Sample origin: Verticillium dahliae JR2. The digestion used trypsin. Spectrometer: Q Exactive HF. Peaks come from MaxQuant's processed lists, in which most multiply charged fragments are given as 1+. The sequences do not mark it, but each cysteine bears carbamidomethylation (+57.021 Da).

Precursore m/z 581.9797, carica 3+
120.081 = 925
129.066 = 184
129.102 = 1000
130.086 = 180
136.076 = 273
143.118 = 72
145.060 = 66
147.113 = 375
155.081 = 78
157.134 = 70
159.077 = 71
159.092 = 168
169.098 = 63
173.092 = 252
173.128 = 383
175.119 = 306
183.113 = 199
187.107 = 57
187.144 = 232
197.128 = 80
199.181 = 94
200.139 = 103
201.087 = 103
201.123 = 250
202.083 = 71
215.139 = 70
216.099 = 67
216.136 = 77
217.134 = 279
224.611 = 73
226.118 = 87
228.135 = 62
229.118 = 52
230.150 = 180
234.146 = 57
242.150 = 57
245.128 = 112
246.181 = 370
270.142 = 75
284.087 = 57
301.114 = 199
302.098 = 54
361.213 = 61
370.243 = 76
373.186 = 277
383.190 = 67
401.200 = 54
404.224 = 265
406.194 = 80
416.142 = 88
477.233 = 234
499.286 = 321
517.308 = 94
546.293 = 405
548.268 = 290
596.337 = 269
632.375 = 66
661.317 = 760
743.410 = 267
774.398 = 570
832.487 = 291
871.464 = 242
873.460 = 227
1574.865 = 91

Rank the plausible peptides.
{"KQLEPFQVLDGQDVK": "high"}

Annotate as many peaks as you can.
{"120.081": "b2-18^2", "129.102": "y1-18", "130.086": "y1-17", "147.113": "y1", "246.181": "y2", "301.114": "internal-DGQ", "361.213": "y3", "370.243": "b3", "373.186": "internal-PFQ", "416.142": "internal-DGQD", "499.286": "b4", "546.293": "y5", "596.337": "b5", "661.317": "y6", "743.410": "b6", "774.398": "y7", "871.464": "b7", "873.460": "y8"}

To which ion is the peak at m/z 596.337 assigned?
The peak at m/z 596.337 comes from b5, that is, the first 5 residues (KQLEP), charge 1+.

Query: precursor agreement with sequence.
theoretical_mz=581.9807; error=-1.7 ppm.

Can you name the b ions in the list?
b3, b4, b5, b6 and b7.